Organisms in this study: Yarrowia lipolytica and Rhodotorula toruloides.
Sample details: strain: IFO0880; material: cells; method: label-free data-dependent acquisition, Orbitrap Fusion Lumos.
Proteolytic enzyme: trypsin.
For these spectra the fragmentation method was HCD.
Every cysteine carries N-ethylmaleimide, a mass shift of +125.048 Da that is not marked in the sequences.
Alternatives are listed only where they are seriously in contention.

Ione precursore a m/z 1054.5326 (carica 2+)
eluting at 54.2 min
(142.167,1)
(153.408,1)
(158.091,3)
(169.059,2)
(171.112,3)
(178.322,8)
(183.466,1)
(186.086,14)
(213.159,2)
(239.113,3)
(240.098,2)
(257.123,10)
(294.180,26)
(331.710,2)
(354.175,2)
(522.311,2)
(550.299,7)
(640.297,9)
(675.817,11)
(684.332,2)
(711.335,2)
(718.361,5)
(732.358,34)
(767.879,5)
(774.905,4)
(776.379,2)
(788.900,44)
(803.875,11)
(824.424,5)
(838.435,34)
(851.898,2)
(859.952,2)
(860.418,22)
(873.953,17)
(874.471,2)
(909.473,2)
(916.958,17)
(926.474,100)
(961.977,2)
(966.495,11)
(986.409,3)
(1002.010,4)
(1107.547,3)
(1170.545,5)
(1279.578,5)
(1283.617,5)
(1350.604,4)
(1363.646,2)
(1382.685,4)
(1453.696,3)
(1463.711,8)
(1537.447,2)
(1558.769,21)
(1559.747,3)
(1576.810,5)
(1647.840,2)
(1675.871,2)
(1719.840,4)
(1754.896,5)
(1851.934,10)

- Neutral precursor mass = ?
  2107.051 Da [(m/z − 1.00728) × 2].

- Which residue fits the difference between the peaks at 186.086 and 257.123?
  Here the gap is 71.037, a match for alanine (A) with its residue mass of 71.037.

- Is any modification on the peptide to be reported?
  No, none to report.

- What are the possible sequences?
  NAAPPVPESNRTEGDAIIVAS - 99%

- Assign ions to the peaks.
  1558.769: y15 | 1754.896: y17 | 1851.934: y18 | 926.474: y18^2 | 961.977: y19^2 | 186.086: b2 | 257.123: b3 | 354.175: b4 | 550.299: b6 | 776.379: b8 | 1363.646: b13 | 803.875: b16^2 | 1719.840: b17 | 860.418: b17^2 | 916.958: b18^2 | 966.495: b19^2 | 1002.010: b20^2 | 169.059: b2-NH3 | 239.113: b3-H2O | 240.098: b3-NH3 | 851.898: b17-NH3^2 | 158.091: a2 | 171.112: int. VA | 213.159: int. IV | 294.180: int. PPV

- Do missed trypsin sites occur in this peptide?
  1 altogether: after R11.